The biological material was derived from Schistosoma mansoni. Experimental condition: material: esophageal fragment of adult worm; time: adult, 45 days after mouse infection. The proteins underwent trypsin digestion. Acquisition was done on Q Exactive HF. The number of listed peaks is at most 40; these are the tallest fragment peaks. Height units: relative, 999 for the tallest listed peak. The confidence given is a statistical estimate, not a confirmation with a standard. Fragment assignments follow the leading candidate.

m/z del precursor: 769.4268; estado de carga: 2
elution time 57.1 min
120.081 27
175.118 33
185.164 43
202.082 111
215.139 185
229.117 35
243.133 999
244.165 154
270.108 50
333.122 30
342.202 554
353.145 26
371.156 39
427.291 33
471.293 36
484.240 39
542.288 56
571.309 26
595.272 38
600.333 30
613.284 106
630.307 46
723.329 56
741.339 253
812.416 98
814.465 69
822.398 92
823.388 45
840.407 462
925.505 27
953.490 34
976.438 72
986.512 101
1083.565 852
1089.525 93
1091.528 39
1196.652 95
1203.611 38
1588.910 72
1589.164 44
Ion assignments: 244.165 is y2 +PK | 471.293 is y4 +QV | 600.333 is y5 +E | 814.465 is y7 +TL | 986.512 is y9 +GD | 1083.565 is y10 +P | 542.288 is y10(2+) | 1196.652 is y11 +L | 243.133 is b2 +LE | 342.202 is b3 +V | 215.139 is a2 | 229.117 is int EV | 270.108 is int PGD | 371.156 is int PGDT | 484.240 is int PGDTL | 613.284 is int PGDTLE
Candidate: LEVLPGDTLEQVPK
ID confidence: firm, 99%
Could also be: none found
Elemental formula: C69H116N16O23
Precursor mass error: -0.6 ppm
Share of listed intensity explained: 65%
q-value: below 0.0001
Precursor neutral mass: 1536.839 Da
Residues the ladder does not order: L1-E2, G6-D7, T8-L9, Q11-V12, P13-K14